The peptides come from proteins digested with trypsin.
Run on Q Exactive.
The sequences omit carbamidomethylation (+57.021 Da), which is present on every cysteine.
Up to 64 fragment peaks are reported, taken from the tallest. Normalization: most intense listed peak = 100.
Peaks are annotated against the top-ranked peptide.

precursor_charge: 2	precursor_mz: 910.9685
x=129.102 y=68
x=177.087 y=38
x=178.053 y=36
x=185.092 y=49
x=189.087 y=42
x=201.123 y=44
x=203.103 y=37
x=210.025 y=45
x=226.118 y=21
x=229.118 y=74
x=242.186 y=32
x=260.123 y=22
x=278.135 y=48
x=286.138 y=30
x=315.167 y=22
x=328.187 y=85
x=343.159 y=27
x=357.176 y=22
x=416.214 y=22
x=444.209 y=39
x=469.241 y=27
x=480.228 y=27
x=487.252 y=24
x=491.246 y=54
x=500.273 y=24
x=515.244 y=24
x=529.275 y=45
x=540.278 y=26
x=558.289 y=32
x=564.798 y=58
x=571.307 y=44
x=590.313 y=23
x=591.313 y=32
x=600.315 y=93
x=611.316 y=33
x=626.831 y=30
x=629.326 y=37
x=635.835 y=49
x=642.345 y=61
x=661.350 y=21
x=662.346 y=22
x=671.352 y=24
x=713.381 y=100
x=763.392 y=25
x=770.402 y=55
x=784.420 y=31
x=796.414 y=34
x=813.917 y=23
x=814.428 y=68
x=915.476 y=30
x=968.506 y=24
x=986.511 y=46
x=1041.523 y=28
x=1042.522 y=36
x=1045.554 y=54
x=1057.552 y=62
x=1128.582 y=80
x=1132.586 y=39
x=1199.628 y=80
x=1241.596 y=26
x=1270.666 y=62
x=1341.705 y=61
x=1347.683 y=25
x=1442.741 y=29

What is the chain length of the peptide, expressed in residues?
Its length is 20 residues.

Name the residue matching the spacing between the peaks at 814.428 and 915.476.
With a residue mass of 101.048, threonine (T) matches the gap of 101.048.

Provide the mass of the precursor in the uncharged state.
1819.922 Da, from (m/z − 1.00728) × 2.

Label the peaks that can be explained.
- y2 +SA, 177.09
- y3 +T, 278.14
- y5 +TT, 480.23
- b2 +LK, 242.19
- b4 +EE, 500.27
- b5 +A, 571.31
- b6 +A, 642.35
- b7 +A, 713.38
- b8 +T, 814.43
- b9 +T, 915.48
- b10 +A, 986.51
- b11 +A, 1057.55
- b11++, 529.28
- b12 +A, 1128.58
- b12++, 564.80
- b13 +A, 1199.63
- b13++, 600.32
- b14 +A, 1270.67
- b14++, 635.84
- b15 +A, 1341.71
- b15++, 671.35
- b16 +T, 1442.74
- y3-H2O, 260.12
- b8-H2O, 796.41
- b10-H2O, 968.51
- b13-H2O++, 591.31
- b14-H2O++, 626.83
- b15-H2O++, 662.35
- b17-H2O++, 763.39
- b18-H2O++, 813.92
- int(TT-H2O), 185.09
- int(TS), 189.09
- int(TT), 203.10
- int(AAAT), 315.17
- int(EAAA), 343.16

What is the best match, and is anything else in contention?
LKEEAAATTAAAAAATTTSA
ID confidence: 99%

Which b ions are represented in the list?
b2, b4, b5, b6, b7, b8, b9, b10, b11, b12, b13, b14, b15 and b16.

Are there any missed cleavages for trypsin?
Missed sites: 1, after K2.